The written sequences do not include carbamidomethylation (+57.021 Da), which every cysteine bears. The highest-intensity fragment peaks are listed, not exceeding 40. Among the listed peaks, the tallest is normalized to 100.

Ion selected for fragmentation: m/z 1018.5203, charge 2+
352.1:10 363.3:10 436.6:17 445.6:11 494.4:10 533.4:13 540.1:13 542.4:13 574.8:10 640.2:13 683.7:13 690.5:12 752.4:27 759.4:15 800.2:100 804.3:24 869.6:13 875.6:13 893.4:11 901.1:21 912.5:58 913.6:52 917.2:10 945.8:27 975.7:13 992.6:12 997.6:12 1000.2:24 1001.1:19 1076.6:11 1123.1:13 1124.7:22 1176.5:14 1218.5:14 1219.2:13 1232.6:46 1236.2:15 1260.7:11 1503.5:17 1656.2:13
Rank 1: LVSQDNFGFDLPAVE[Methyl]AATK
Estimated confidence: 35%
Observed mass: 2035.026 Da
Annotation:
533.4: y5
640.2: b6-NH3
690.5: y13++
800.2: y8
804.3: b7
912.5: y17++
1218.5: b11-H2O
1232.6: y12
1503.5: b14

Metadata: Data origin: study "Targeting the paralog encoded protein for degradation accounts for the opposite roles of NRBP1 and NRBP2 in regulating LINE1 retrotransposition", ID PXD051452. Source organism: Homo sapiens. Sample details: strain: MCF-7; material: cells; extract: immunoprecipitate, in-gel trypsin digest. The sample was digested using trypsin. Fragments were measured at unit resolution, so match them within 0.5 m/z.